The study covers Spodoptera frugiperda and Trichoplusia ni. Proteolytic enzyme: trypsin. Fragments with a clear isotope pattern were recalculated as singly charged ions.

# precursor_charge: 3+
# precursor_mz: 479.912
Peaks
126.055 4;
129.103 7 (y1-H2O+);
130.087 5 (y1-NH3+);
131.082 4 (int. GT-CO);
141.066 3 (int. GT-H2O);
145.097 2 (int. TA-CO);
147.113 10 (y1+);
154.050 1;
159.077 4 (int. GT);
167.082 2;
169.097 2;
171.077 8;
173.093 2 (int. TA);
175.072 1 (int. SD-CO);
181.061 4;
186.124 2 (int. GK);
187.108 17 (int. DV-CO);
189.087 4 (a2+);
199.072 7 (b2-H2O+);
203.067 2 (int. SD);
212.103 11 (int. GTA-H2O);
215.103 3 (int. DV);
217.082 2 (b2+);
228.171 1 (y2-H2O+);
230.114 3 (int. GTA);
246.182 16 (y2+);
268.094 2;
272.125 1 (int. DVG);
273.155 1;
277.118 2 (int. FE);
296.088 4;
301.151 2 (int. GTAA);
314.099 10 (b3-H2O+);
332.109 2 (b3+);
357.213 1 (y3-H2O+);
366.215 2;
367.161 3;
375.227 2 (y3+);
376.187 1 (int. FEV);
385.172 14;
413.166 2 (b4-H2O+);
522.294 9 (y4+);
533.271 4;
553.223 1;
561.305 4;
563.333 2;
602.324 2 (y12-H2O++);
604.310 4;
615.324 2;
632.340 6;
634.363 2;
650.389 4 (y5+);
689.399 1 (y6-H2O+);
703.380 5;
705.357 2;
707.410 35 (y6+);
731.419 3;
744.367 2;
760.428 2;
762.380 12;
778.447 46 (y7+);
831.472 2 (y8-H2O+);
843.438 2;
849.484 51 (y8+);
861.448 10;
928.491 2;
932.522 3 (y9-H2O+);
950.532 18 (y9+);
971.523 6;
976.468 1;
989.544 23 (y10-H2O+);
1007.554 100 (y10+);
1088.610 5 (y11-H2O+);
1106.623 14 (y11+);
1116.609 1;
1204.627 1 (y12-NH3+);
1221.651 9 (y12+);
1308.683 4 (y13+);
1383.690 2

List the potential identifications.
ESDVGTAAGKFEVK (confident)

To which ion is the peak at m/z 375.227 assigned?
Identity of m/z 375.227: y3+ - the last 3 residues (EVK), charge 1+.

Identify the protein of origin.
T-complex protein 1 subunit gamma (LOC113503333, A0A7E5WJN2, Trichoplusia ni), residues 342 to 355.